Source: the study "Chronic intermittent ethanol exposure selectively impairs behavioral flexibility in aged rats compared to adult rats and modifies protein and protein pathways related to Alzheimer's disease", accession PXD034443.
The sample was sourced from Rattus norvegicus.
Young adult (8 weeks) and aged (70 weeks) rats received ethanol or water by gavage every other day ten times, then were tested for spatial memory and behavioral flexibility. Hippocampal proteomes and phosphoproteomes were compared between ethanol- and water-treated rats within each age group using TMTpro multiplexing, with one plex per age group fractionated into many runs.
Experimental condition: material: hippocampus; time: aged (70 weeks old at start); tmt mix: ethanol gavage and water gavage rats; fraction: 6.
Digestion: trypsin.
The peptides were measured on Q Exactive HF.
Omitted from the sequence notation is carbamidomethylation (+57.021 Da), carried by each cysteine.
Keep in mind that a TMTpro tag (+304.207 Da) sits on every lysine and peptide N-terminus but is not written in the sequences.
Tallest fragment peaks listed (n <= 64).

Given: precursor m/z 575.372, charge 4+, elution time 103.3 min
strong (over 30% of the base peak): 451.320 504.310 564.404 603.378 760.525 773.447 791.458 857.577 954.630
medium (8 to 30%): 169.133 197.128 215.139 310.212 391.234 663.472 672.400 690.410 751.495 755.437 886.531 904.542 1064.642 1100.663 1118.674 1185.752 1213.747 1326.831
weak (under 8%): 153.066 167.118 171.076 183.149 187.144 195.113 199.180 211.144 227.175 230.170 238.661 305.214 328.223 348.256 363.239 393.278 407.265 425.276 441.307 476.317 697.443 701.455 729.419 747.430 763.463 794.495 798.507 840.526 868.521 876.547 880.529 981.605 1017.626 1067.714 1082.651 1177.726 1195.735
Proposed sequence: AQVSTLLTLLPPPVLK - 0.99
Elemental formula: C96[13C]14H190N20[15N]4O27 | Cleavages seen: 14 of 15 | Neutral mass: 2297.459 Da | Order taken from the database: A1-Q2
Fragment ions: 857.577 = y5, 954.630 = y6, 773.447 = b5-H2O, 760.525 = y4, 504.310 = b2, 564.404 = y2, 451.320 = y1, 791.458 = b5, 603.378 = b3, 904.542 = b6, 672.400 = b4-H2O, 886.531 = b6-H2O, 1100.663 = b8-H2O, 690.410 = b4, 1213.747 = b9-H2O, 1326.831 = b10-H2O, 663.472 = y3, 310.212 = int. PVL, 391.234 = int. PPPV, 1118.674 = b8, 215.139 = int. TL, 197.128 = int. PV, 169.133 = int. PV-CO, 1017.626 = b7, 187.144 = int. TL-CO, 195.113 = int. PP, 328.223 = int. TLL, 167.118 = int. PP-CO, 476.317 = a2, 305.214 = cleaved tag, 407.265 = int. PPVL, 183.149 = int. LP-CO, 211.144 = int. LP, 425.276 = int. TLLP, 199.180 = int. LL-CO, 876.547 = a6, 763.463 = a5, 348.256 = a1, 1067.714 = y7, 227.175 = int. LL, 441.307 = int. LLTL